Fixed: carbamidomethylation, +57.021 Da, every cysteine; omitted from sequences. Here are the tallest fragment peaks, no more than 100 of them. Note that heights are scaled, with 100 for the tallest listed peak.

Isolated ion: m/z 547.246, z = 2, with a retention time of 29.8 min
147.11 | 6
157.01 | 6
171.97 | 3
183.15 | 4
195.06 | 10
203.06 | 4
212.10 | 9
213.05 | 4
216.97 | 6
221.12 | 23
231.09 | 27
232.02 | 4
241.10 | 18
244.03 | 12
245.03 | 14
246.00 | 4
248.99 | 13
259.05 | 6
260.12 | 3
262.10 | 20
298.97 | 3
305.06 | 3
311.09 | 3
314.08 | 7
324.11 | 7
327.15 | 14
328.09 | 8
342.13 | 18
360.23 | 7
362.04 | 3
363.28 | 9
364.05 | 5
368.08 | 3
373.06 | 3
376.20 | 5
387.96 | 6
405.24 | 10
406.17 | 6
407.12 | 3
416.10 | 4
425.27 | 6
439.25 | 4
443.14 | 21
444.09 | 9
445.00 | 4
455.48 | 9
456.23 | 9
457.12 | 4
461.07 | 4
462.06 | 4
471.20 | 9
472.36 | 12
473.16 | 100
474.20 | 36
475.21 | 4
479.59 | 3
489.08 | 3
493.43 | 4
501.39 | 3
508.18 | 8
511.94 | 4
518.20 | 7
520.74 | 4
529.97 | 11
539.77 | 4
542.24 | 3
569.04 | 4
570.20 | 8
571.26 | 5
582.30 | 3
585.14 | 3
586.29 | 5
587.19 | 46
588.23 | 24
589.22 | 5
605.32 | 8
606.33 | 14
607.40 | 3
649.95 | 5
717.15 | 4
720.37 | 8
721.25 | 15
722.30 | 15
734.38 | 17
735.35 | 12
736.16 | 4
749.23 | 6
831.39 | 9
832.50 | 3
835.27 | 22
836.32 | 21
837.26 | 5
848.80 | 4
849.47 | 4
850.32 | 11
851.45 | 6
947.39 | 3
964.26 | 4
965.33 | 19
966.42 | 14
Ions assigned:
473.16,y4+
587.19,y5+
474.20,y4+ isotope
231.09,a2+
835.27,y7+
262.10,y2+
342.13,b3-H2O+
241.10,b2-H2O+
734.38,y6+
245.03,y2-NH3+
244.03,y2-H2O+
570.20,y5-NH3+
360.23,b3+
259.05,b2+
147.11,y1+
376.20,y3+
489.08,b4-H2O+
Putative peptide: EETFNPNDK, 99%
Modified residues: none; Monoisotopic mass: 1092.4724 Da; Bond coverage: 7 of 8; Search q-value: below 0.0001; Protein match: Elongation factor P (efp, D6GTV0); Position in protein: 51-59; Taxon: Filifactor alocis; Order not shown by the fragments: none

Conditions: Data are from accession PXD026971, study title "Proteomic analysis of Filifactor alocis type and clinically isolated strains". The biological material was derived from Filifactor alocis. Proteins were cut into peptides with trypsin. The mass spectrometer used was Orbitrap Fusion, with HCD as the fragmentation method. Fragments were measured at unit resolution, so match them within 0.5 m/z.